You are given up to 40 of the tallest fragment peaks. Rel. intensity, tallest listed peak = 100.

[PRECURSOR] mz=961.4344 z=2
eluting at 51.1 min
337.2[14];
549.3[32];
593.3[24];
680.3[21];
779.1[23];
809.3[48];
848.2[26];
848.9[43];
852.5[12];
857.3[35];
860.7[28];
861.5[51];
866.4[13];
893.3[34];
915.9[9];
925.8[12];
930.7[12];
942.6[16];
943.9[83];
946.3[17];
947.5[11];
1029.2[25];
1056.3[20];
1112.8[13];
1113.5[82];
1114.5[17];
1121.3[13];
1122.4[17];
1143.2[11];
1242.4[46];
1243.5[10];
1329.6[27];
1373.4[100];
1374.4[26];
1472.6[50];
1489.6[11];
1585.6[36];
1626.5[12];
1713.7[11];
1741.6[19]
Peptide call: AHQLVMEGYNWC(cam)HDR(+6)
Match confidence: 0.99
Modified residues: carbamidomethylation on C12 and a heavy SILAC label on R15 | Precursor mass error: +4.5 ppm | Cleavages seen: 14 of 14 | Precursor neutral mass: 1920.854 Da | Residues the ladder does not order: none
Explained peaks:
mz,ion
337.2,b3
549.3,b5
593.3,y4
680.3,b6
779.1,y5
809.3,b7
848.2,b8-H2O or y13-H2O++
857.3,y13++
866.4,b8
893.3,y6
925.8,y14++
1056.3,y7
1113.5,y8
1114.5,y8 isotope
1242.4,y9
1243.5,y9 isotope
1329.6,b11
1373.4,y10
1374.4,y10 isotope
1472.6,y11
1489.6,b12
1585.6,y12
1626.5,b13
1713.7,y13
1741.6,b14

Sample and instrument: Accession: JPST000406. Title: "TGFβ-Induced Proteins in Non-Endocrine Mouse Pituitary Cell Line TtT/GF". Origin (species): Mus musculus. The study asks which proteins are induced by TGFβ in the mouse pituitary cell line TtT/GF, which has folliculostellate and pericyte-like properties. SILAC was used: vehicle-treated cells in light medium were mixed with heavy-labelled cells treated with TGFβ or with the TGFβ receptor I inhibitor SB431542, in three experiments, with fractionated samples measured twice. Sample details: strain: TtT/GF; material: cultured cells; silac mix: vehicle (light) and SB431542 TGFβ receptor I inhibitor (heavy); fraction: fraction 12. Peptides were produced with trypsin as the protease. Acquisition instrument: LTQ Orbitrap. Fragment masses are of low resolution, good to about 0.5 m/z.